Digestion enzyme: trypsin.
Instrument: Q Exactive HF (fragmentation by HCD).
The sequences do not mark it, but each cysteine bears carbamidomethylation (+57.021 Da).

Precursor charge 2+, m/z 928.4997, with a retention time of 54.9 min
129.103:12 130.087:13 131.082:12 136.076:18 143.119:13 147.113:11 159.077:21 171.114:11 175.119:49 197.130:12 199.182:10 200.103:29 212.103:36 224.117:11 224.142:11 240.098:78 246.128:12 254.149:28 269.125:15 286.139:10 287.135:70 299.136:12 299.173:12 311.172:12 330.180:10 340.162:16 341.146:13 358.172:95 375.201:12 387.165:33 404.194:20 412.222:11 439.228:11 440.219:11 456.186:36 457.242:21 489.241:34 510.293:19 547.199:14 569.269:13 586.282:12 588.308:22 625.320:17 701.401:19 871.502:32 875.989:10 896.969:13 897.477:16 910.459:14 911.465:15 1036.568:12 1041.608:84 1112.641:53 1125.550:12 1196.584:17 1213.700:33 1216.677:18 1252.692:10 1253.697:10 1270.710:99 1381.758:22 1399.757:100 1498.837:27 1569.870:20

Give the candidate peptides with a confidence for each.
1. SAQAVEGTALGGLLVNAER (prob. 99%)

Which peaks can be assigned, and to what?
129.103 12 unknown
130.087 13 unknown
131.082 12 a(2)
136.076 18 unknown
143.119 13 int AV-CO
147.113 11 unknown
159.077 21 b(2)
171.114 11 int AV
175.119 49 y(1)
197.130 12 unknown
199.182 10 unknown
200.103 29 int AQ
212.103 36 unknown
224.117 11 unknown
224.142 11 unknown
240.098 78 unknown
246.128 12 unknown
254.149 28 unknown
269.125 15 b(3)-H2O
286.139 10 int VEG
287.135 70 b(3)
299.136 12 unknown
299.173 12 int QAV
311.172 12 unknown
330.180 10 a(4)
340.162 16 b(4)-H2O
341.146 13 b(4)-NH3
358.172 95 b(4)
375.201 12 y(3)
387.165 33 unknown
404.194 20 unknown
412.222 11 unknown
439.228 11 b(5)-H2O
440.219 11 b(5)-NH3
456.186 36 unknown
457.242 21 b(5)
489.241 34 y(4)
510.293 19 unknown
547.199 14 unknown
569.269 13 unknown
586.282 12 b(6)
588.308 22 y(5)
625.320 17 unknown
701.401 19 y(6)
871.502 32 y(8)
875.989 10 y(18)-H2O^2
896.969 13 unknown
897.477 16 unknown
910.459 14 b(10)-H2O
911.465 15 b(10)-NH3
1036.568 12 unknown
1041.608 84 y(10)
1112.641 53 y(11)
1125.550 12 unknown
1196.584 17 unknown
1213.700 33 y(12)
1216.677 18 unknown
1252.692 10 y(13)-H2O
1253.697 10 y(13)-NH3
1270.710 99 y(13)
1381.758 22 y(14)-H2O
1399.757 100 y(14)
1498.837 27 y(15)
1569.870 20 y(16)

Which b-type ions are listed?
b2, b3, b4, b5 and b6.

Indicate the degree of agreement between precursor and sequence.
Since the calculated m/z is 928.4972, the error works out to +2.6 ppm.